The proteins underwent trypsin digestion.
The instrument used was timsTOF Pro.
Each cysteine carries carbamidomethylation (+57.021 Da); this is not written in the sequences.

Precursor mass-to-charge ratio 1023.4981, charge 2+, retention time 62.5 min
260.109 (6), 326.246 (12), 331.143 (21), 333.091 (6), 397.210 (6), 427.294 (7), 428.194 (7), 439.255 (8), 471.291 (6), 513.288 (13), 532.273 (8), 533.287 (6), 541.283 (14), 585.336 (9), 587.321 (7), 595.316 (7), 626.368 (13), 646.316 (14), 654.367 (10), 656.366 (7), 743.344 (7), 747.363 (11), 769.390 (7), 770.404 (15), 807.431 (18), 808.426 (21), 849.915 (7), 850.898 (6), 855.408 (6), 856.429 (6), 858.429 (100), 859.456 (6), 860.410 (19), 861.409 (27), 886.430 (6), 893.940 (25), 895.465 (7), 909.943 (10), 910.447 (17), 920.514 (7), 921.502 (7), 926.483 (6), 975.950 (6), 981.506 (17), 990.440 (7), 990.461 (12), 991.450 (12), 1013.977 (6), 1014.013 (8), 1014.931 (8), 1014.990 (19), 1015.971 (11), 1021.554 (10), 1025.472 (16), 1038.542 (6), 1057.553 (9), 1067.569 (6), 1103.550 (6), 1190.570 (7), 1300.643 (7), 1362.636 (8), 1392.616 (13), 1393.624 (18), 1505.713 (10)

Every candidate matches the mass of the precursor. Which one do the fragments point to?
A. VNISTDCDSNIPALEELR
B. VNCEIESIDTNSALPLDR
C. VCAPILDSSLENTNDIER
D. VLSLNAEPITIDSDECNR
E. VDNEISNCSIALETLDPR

C

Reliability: 99%
Annotation:
y4 532.273
y5 646.316
y6 747.363
y7 861.409
y8 990.440
y9 1103.550
y10 1190.570
y12 1392.616
y13 1505.713
y15^2 858.429
y16^2 893.940
b2 260.109
b3 331.143
b4 428.194
b5 541.283
b6 654.367
b7 769.390
b8 856.429
y15-17^2 849.915
b10-18 1038.542
a5 513.288
a6 626.368
precursor-17^2 1014.990
int PILD 439.255
y12 isotope 1393.624